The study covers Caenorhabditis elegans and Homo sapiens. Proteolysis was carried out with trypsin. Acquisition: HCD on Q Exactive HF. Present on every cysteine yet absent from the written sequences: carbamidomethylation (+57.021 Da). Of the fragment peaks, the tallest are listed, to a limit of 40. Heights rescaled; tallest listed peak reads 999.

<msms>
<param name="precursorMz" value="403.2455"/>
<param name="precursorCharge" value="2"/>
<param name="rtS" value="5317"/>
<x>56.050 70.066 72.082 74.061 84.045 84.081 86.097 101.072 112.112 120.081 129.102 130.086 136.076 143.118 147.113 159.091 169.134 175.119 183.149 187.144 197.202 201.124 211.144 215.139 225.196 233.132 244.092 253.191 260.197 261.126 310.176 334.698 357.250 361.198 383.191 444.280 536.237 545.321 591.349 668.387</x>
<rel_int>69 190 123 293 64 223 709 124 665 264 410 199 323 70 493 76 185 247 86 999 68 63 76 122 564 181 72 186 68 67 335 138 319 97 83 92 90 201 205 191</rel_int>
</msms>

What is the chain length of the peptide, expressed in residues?
Residue count: 7.

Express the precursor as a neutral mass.
804.476 Da [(m/z − 1.00728) × 2].

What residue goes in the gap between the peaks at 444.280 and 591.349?
Here the gap is 147.069, a match for phenylalanine (F) with its residue mass of 147.068.

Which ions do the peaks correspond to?
| m/z | ion |
|---|---|
| 70.066 | imm P |
| 74.061 | a1 |
| 84.081 | imm K-NH3 |
| 86.097 | imm L/I |
| 120.081 | imm F |
| 129.102 | y1-H2O |
| 130.086 | y1-NH3 |
| 147.113 | y1 |
| 183.149 | internal PL-CO |
| 187.144 | a2 |
| 211.144 | internal PL |
| 215.139 | b2 |
| 260.197 | y2 |
| 357.250 | y3 |
| 444.280 | y4 |
| 591.349 | y5 |

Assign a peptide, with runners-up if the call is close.
1. TLFSPLK, probability 0.99

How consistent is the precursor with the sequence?
Theory gives m/z 403.2445; the error is then +2.4 ppm.

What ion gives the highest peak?
m/z 187.144 represents a2, namely the first 2 residues (TL), charge 1+, minus CO.